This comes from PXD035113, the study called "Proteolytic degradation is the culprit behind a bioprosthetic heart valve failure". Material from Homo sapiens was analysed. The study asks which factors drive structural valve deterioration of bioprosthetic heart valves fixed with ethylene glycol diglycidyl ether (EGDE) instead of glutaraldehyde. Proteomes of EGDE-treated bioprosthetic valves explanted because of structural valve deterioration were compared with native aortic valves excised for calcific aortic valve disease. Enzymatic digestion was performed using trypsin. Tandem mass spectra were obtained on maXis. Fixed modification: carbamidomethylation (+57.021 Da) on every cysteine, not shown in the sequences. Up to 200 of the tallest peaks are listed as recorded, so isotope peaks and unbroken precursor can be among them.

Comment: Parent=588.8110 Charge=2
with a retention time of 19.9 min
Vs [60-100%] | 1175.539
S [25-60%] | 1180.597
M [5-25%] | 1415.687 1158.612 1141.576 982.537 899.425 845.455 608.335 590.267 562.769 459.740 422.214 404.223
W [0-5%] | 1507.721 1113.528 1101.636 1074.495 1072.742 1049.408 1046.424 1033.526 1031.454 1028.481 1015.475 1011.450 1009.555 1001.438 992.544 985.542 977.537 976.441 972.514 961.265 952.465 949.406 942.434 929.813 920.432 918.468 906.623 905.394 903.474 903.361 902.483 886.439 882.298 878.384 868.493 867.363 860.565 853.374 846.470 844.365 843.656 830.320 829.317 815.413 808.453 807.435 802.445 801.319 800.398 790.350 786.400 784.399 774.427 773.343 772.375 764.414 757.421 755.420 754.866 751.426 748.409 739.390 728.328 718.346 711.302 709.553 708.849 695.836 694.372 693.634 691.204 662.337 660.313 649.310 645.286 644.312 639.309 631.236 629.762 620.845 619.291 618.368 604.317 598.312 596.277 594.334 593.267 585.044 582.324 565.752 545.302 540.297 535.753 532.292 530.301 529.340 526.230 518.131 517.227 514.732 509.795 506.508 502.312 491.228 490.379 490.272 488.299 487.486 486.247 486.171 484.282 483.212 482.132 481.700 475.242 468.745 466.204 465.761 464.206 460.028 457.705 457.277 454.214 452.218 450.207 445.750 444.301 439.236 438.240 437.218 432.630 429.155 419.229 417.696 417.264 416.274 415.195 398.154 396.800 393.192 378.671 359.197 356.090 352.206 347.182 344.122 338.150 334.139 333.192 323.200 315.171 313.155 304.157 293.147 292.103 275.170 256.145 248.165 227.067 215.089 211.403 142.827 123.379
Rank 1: GHNLFGIYQK
Posterior probability: 0.80
Runners-up: another sequence or form - 0.20
Fragment matches: 275.170 = y2 +QK, 438.240 = y3 +Y, 608.335 = y5 +GI, 868.493 = y7 +LF, 982.537 = y8 +N, 422.214 = b4, 739.390 = b7 +FGI, 292.103 = b3-NH3